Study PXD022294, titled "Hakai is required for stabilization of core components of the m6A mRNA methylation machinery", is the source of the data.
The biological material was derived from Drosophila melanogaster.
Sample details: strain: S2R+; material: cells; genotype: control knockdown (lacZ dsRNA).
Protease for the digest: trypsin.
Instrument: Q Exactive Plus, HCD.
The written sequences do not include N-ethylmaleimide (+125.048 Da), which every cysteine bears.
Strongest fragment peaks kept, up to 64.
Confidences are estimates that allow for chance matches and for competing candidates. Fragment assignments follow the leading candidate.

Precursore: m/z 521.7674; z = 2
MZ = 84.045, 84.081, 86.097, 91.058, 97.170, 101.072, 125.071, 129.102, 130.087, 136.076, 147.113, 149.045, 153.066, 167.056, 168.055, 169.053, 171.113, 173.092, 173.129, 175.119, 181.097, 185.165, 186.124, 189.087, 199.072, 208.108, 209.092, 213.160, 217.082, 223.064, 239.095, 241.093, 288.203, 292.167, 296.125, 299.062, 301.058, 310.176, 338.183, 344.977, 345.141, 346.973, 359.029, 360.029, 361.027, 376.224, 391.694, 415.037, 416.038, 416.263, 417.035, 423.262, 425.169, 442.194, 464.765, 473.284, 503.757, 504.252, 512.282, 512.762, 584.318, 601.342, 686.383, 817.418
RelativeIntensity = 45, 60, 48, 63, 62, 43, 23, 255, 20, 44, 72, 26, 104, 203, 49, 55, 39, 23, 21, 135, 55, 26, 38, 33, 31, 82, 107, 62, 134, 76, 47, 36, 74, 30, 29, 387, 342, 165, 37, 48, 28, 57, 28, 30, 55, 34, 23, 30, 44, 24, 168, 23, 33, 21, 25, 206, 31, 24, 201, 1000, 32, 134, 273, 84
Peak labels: y1 = 175.119; y2 = 288.203; y3 = 416.263; y4 = 473.284; y5 = 601.342; y7 = 817.418; b4 = 442.194; y5-NH3 = 584.318; b2-H2O = 208.108; b2-NH3 = 209.092; b3-NH3 = 296.125; b4-NH3 = 425.169; a1 = 101.072; precursor-H2O++ = 512.762; internal-SEQ = 345.141; imm. E-H2O = 84.045; imm. L/I = 86.097
First choice: QPSEQGQLR, probability 99%
Calculated monoisotopic mass: 1041.5203 Da | Precursor error: -0.1 ppm | Backbone bonds with an ion: 6 of 8 | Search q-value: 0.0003 | From protein: Regulator of nonsense transcripts 1 homolog (Upf1, Q9VYS3) | Position in protein: 222-230 | Organism: Drosophila melanogaster | Residues the ladder does not order: Q1-P2, S3-E4